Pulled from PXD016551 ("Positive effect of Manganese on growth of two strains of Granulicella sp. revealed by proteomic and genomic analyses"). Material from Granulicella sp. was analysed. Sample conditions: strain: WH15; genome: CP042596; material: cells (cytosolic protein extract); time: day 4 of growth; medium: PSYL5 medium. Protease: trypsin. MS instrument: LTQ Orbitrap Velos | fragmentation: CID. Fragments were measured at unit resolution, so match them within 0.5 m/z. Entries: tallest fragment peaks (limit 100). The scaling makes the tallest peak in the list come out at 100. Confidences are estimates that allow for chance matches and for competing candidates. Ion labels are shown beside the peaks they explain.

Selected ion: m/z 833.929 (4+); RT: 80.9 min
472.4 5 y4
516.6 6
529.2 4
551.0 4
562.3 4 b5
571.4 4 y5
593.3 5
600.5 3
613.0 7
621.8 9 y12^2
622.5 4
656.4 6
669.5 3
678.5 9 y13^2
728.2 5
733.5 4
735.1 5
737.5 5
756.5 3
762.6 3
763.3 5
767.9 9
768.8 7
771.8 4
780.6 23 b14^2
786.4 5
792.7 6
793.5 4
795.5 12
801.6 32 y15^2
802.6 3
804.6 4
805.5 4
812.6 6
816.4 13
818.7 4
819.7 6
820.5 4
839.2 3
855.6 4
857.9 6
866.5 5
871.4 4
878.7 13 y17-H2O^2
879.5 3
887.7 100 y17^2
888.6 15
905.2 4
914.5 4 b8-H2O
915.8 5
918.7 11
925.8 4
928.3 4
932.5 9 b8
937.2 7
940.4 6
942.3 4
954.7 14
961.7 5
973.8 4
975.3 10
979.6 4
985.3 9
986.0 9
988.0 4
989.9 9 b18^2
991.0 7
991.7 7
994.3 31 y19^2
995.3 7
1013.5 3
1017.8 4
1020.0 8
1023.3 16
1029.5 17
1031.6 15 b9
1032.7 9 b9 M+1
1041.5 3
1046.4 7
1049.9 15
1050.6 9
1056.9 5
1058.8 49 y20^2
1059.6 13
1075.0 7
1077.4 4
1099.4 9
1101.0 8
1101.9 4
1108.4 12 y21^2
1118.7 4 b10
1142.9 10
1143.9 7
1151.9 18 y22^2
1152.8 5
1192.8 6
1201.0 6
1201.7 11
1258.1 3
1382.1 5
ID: TFIAEELQVSVENVTAFVLGGHGDTM(+15.99)VPLSR
Posterior probability: 98%
Molecular formula: C147H234N38O48S; Explained intensity: 41%; Cleavages seen: 12 of 30; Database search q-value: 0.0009; Measured neutral mass: 3331.687 Da; Order taken from the database: T1-E5, E6-Q8, N13-V14, T15-A16, F17-V18, G20-M26, P28-R31